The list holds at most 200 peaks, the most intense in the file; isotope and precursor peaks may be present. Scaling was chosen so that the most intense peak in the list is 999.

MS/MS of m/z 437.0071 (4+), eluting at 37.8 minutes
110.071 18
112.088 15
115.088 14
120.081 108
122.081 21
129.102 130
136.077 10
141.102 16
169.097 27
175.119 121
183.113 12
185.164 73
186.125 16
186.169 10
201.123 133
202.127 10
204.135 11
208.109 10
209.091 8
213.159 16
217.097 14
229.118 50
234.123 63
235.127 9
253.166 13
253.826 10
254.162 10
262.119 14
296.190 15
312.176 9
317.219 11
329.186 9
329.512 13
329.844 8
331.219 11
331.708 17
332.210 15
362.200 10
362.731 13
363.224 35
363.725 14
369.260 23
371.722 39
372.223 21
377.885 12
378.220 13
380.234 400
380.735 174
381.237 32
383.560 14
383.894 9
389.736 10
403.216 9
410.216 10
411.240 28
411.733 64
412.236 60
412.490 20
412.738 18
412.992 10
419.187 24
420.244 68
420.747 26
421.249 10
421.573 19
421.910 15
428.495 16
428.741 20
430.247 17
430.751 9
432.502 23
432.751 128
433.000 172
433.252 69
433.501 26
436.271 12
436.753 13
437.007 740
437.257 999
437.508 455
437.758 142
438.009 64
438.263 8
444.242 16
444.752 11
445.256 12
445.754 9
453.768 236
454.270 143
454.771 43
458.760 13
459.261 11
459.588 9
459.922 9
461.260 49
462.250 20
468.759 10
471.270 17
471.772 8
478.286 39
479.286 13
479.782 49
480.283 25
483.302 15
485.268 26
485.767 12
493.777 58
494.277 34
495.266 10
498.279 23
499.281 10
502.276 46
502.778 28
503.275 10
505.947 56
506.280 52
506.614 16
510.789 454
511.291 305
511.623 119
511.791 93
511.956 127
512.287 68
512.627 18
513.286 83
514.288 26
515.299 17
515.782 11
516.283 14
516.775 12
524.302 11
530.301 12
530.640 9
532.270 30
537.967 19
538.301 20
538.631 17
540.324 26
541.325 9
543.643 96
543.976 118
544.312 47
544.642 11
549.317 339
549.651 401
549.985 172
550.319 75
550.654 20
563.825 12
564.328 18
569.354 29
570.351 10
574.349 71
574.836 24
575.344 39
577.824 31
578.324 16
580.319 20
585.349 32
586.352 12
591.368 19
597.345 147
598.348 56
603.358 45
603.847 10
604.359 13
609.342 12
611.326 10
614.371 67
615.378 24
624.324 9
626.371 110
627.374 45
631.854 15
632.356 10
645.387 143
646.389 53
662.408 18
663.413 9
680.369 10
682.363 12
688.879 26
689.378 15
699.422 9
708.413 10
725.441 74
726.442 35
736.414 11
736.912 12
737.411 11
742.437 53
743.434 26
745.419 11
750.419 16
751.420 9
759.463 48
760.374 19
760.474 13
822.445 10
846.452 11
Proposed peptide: VLRNGGKNFPAIFRR
Certainty: 0.99
Mods: none
Formula: C79H129N27O18
Precursor error: -0.9 ppm
Protein: tRNA (guanine-N(7)-)-methyltransferase (METTL1, Q9UBP6)
Position in protein: 244-258
Protein's organism: Homo sapiens
Neutral mass: 1743.999 Da
Fragment annotation:
112.088 → imm(R-17)
120.081 → imm(F)
141.102 → int. PA-28
169.097 → int. PA
175.119 → y1
185.164 → a2
186.125 → int. GK
186.169 → a2 isotope
213.159 → b2
234.123 → int. NF-28
235.127 → int. NF-28 isotope
253.826 → y6(3+)
262.119 → int. NF
296.190 → y4(2+)
331.219 → y2
331.708 → y5(2+)
332.210 → y5(2+) isotope
363.224 → b7(2+)
363.725 → b7(2+) isotope
369.260 → b3
371.722 → y6-17(2+)
372.223 → y6-17(2+) isotope
380.234 → y6(2+)
380.735 → y6(2+) isotope
381.237 → y6(2+) 2nd isotope
383.560 → y9(3+)
383.894 → y9(3+) isotope
411.240 → b8-18(2+)
411.733 → b8-17(2+)
412.236 → y14(4+)
412.490 → y14(4+) isotope
412.738 → y14(4+) 2nd isotope
412.992 → y14(4+) 3rd isotope
420.244 → b8(2+)
420.747 → b8(2+) isotope
421.249 → b8(2+) 2nd isotope
421.573 → y11(3+)
421.910 → y11(3+) isotope
432.502 → precursor-18(4+)
432.751 → precursor-17(4+)
433.000 → precursor-17(4+) isotope
433.252 → precursor-17(4+) 2nd isotope
433.501 → precursor-17(4+) 3rd isotope
437.007 → precursor(4+)
437.257 → precursor(4+) isotope
437.508 → precursor(4+) 2nd isotope
437.758 → precursor(4+) 3rd isotope
445.256 → y7-17(2+)
445.754 → y7-17(2+) isotope
453.768 → y7(2+)
454.270 → y7(2+) isotope
454.771 → y7(2+) 2nd isotope
459.588 → y12(3+)
459.922 → y12(3+) isotope
461.260 → y3-17
478.286 → y3
479.286 → y3 isotope
483.302 → b4
485.268 → b9-17(2+)
485.767 → b9-17(2+) isotope
493.777 → b9(2+)
494.277 → b9(2+) isotope
502.276 → y8-17(2+)
502.778 → y8-17(2+) isotope
503.275 → y8-17(2+) 2nd isotope
510.789 → y8(2+)
511.291 → y8(2+) isotope
511.791 → y8(2+) 2nd isotope
524.302 → b14(3+)
540.324 → b5
541.325 → b5 isotope
549.317 → y14(3+)
549.651 → y14(3+) isotope
549.985 → y14(3+) 2nd isotope
550.319 → y14(3+) 3rd isotope
569.354 → a6
574.349 → y4-17
574.836 → y9(2+)
577.824 → b11(2+)
578.324 → b11(2+) isotope
580.319 → b6-17
585.349 → int. PAIFR
586.352 → int. PAIFR isotope
591.368 → y4
597.345 → b6
598.348 → b6 isotope
631.854 → y11(2+)
632.356 → y11(2+) isotope
645.387 → y5-17
646.389 → y5-17 isotope
662.408 → y5
663.413 → y5 isotope
680.369 → y12-17(2+)
688.879 → y12(2+)
689.378 → y12(2+) isotope
708.413 → b7-17
725.441 → b7
726.442 → b7 isotope
742.437 → y6-17
743.434 → y6-17 isotope
759.463 → y6

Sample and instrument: The sample was taken from Homo sapiens. The digest was prepared with trypsin. MS/MS fragmentation: HCD.